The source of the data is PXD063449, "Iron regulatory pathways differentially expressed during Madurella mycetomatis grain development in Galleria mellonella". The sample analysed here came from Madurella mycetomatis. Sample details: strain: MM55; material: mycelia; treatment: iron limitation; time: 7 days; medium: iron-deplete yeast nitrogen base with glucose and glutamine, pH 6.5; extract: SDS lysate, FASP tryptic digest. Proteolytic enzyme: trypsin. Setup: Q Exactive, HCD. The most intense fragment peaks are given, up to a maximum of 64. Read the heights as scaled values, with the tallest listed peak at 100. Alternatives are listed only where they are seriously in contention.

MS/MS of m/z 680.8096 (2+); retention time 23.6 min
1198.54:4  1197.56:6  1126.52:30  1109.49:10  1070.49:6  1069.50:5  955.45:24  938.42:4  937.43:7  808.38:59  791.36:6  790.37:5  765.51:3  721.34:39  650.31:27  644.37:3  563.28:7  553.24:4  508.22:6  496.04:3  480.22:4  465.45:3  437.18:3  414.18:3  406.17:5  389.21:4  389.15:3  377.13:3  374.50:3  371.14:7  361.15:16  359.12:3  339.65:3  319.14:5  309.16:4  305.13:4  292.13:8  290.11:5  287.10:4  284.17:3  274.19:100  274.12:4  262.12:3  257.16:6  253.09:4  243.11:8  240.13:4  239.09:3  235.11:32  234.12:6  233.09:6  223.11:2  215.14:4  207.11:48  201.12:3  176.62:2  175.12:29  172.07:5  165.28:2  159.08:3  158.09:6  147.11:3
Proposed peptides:
  YAGNFSASSSDVR: 99%
Monoisotopic mass: 1359.6055 Da; Precursor mass error: -0.6 ppm; Protein: Autolysin (MMYC01_205890, A0A175W488); Species: Madurella mycetomatis; Observed mass: 1359.605 Da; Stretches of unproven order: none
Ion assignments: 158.09 -> y1-NH3, 159.08 -> internal SA, 172.07 -> internal GN, 175.12 -> y1, 207.11 -> a2, 234.12 -> internal NF-CO, 235.11 -> b2, 243.11 -> internal AGN, 257.16 -> y2-NH3, 262.12 -> internal NF, 274.12 -> b3-H2O, 274.19 -> y2, 292.13 -> b3, 319.14 -> internal GNF, 377.13 -> internal SSSD, 389.15 -> b4-NH3, 389.21 -> y3, 406.17 -> b4, 553.24 -> b5, 563.28 -> y5, 650.31 -> y6, 721.34 -> y7, 790.37 -> y8-H2O, 791.36 -> y8-NH3, 808.38 -> y8, 937.43 -> y9-H2O, 938.42 -> y9-NH3, 955.45 -> y9, 1069.50 -> y10, 1109.49 -> y11-NH3, 1126.52 -> y11, 1197.56 -> y12